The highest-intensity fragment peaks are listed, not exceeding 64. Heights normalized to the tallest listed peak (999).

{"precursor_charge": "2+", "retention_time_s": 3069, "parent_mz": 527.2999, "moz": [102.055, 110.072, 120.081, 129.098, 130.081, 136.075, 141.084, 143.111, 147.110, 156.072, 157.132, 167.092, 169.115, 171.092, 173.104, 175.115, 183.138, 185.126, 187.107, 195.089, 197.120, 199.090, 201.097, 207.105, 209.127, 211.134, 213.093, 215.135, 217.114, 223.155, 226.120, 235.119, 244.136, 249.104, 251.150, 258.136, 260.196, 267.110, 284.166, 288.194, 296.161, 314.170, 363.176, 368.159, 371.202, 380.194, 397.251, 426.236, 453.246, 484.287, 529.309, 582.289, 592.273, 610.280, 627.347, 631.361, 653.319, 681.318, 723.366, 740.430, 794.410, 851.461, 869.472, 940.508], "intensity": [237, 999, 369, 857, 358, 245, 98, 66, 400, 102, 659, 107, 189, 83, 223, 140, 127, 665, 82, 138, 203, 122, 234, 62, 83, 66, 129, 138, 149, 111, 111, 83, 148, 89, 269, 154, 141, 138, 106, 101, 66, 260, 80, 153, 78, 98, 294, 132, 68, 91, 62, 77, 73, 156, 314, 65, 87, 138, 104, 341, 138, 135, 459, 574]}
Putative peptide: IAELTEHLK (confidence 99%)
Modifications: none
Theoretical neutral mass: 1052.5866 Da
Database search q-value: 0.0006
Source protein: Small ribosomal subunit protein uS15 (rpsO, A8FLT4)
Location: 36-44
Taxon: Campylobacter jejuni
Measured neutral mass: 1052.585 Da
Interpreted peaks:
  147.11 y1
  260.20 y2
  397.25 y3
  627.35 y5
  740.43 y6
  869.47 y7
  940.51 y8
  185.13 b2
  314.17 b3
  794.41 b7
  851.46 y7-H2O
  426.24 y7-H2O^2
  296.16 b3-H2O
  157.13 a2
  223.16 internal-HL-CO
  251.15 internal-HL
  267.11 internal-EH
  368.16 internal-TEH
  380.19 internal-EHL
  102.06 E immonium
  110.07 H immonium

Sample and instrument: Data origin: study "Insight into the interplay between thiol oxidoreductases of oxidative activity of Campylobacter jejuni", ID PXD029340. The specimen is from Campylobacter jejuni subsp. jejuni 81116. Sample details: strain: 81116; genome: CP000814; material: cells; extract: periplasmic proteins (osmotic shock, TCA precipitation); medium: BHI with 5% fetal bovine serum; time: 16-18 h; setting: microaerobic, 37 °C. Cleavage enzyme: trypsin. Spectra were acquired on Q Exactive.